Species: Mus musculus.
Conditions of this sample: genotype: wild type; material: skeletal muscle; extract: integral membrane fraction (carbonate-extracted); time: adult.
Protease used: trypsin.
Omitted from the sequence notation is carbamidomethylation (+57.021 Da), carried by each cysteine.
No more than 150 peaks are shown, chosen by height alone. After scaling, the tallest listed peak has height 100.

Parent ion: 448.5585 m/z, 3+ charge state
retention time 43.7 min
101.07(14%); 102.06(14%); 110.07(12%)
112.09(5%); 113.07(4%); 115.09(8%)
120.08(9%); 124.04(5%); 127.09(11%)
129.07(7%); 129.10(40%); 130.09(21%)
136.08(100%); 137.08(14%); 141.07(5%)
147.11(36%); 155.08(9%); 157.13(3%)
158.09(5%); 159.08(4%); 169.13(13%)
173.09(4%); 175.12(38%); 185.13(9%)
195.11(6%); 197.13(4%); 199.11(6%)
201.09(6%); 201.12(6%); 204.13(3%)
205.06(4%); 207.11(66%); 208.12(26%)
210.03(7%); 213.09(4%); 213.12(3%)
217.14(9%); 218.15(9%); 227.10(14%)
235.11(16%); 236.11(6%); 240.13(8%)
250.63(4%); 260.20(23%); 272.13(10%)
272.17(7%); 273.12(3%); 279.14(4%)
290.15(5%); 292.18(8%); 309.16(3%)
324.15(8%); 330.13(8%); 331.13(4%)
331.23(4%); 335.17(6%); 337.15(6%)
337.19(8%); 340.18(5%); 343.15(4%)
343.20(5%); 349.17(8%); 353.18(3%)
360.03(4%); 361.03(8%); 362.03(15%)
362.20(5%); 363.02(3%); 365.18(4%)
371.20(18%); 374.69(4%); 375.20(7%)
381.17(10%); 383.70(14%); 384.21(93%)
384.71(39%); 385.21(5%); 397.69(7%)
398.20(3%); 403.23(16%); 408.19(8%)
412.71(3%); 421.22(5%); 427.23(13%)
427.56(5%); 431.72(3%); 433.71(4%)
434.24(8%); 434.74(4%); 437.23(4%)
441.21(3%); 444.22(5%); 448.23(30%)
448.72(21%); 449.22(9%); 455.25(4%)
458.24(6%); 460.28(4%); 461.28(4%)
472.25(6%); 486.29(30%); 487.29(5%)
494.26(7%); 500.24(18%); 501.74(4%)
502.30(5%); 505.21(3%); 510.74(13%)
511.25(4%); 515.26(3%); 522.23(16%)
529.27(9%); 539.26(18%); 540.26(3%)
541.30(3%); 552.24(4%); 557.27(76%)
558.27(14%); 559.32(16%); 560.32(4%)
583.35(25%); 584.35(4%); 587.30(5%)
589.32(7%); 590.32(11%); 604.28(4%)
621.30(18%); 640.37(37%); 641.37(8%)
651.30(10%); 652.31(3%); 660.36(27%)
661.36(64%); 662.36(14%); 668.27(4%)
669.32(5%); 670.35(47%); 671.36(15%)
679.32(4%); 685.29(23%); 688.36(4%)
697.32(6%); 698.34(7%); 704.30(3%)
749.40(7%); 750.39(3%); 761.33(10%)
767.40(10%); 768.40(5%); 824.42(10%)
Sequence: RDVEGM[+15.9949]GPPEIK
Confidence in the match: 99%
Next best: none close
Modifications: oxidation on M6
Formula: C56H94N16O20S
Theoretical neutral mass: 1342.6551 Da
Precursor error: -1.1 ppm
Matched intensity: 27%
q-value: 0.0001
Taxon: Mus musculus
Precursor neutral mass: 1342.654 Da
Order not fixed by the main ion series: R1-D2, P9-E10
Assignments: Imm-E = 102.06, Imm-R-NH3 = 112.09, y1-H2O = 129.10, y1-NH3 = 130.09, y1 = 147.11, b4(2+) = 250.63, y2 = 260.20, b2 = 272.13, b5(2+) = 279.14, y5(2+) = 292.18, int PPE = 324.15, int PEI = 340.18, b3 = 371.20, int GPPE = 381.17, p-CH4SO(3+) = 427.23, p-CH4SO(3+) M+1 = 427.56, y4 = 486.29, y4 M+1 = 487.29, b4 = 500.24, a5 = 529.27, b5-H2O = 539.26, b5-H2O M+1 = 540.26, b5 = 557.27, b5 M+1 = 558.27, y5 = 583.35, y5 M+1 = 584.35, y6 = 640.37, y6 M+1 = 641.37, b6 = 704.30, b7 = 761.33
Apparently also in the isolation window: AYAEELAK/2 at m/z 447.73, with y2 = 218.15, b2 = 235.11, y3 = 331.23, y4 = 460.28, y5 = 589.32, y6 = 660.36